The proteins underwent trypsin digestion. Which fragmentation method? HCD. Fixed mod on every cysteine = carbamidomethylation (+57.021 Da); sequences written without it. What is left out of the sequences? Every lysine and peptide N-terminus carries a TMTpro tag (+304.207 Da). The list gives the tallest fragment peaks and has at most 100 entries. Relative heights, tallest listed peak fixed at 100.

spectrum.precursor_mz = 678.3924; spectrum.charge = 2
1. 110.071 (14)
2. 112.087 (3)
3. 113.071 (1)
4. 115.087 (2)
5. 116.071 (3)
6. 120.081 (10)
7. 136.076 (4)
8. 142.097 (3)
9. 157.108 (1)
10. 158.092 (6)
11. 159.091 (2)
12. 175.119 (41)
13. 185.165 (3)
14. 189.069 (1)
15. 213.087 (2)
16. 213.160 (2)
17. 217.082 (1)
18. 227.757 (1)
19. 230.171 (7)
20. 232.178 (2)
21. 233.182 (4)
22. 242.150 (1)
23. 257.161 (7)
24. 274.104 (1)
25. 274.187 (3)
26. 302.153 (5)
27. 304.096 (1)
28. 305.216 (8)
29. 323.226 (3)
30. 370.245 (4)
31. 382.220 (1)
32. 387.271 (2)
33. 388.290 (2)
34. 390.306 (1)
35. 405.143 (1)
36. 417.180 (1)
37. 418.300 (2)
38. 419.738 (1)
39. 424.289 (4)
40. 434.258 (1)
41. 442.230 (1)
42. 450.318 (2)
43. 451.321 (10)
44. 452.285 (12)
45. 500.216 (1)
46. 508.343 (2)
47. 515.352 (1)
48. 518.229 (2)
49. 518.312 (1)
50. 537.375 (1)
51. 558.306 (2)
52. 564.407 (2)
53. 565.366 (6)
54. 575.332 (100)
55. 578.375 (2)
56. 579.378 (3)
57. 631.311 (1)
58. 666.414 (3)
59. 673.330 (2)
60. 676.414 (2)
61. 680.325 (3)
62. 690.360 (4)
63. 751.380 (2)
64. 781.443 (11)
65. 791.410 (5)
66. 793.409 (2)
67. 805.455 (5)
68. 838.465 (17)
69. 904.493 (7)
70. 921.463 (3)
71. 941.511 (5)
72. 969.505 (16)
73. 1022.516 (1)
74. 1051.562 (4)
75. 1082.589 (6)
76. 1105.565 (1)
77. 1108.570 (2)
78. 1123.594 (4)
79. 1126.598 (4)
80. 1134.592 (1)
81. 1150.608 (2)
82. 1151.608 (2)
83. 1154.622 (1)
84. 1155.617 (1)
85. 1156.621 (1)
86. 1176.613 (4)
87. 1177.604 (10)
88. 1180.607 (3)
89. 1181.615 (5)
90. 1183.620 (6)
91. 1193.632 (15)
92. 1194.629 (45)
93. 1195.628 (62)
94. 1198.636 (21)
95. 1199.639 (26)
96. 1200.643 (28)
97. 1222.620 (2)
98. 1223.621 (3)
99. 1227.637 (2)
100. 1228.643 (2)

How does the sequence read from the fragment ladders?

Since the precursor at m/z 678.3924 has charge 2+, its neutral mass is 1354.770 Da.

Take water plus a proton (19.018) as the start and read the y series from the C-terminus:
y1 175.119: +156.101 = R
y2 274.187: +99.068 = V
y3 387.271: +113.084 = L/I
y4 518.312: +131.041 = M
y5 575.332: +57.020 = G
y6 690.360: +115.028 = D
y7 791.410: +101.050 = T
y8 904.493: +113.083 = L/I
Gap from the last y ion to MH+: 451.28 = F with the terminal +304.21

b series, N-terminal end first, starting from the mass of a proton (1.007):
b1 452.285: +451.278 = F with the terminal +304.21
b2 565.366: +113.081 = L/I
b3 666.414: +101.048 = T
b4 781.443: +115.029 = D
b5 838.465: +57.022 = G
b6 969.505: +131.040 = M
b7 1082.589: +113.084 = L/I
From the last b ion to the whole peptide (MH+, less water): 255.18 = a mass that would fit R + V

Peptide: FLTDGMLVR | calculated mass: 1354.760 Da. The steps do not tell L from I, so the letters chosen there are not shown by the ladders.

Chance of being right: 0.90
Annotated peaks:
immonium R-NH3	112.087
immonium F	120.081
y1-H2O	157.108
y1-NH3	158.092
y1	175.119
internal LV-CO	185.165
internal GM	189.069
internal LV	213.160
internal TD	217.082
y2-NH3	257.161
internal TDG	274.104
y2	274.187
internal GML	302.153
internal DGM	304.096
tag ion	305.216
y3-NH3	370.245
y3	387.271
internal TDGM	405.143
internal DGML	417.180
a1	424.289
b1	452.285
y4	518.312
a2	537.375
y5-NH3	558.306
b2	565.366
y5	575.332
b3	666.414
y6-NH3	673.330
y6	690.360
b4	781.443
y7	791.410
b5	838.465
y8	904.493
a6	941.511
b6	969.505
b7	1082.589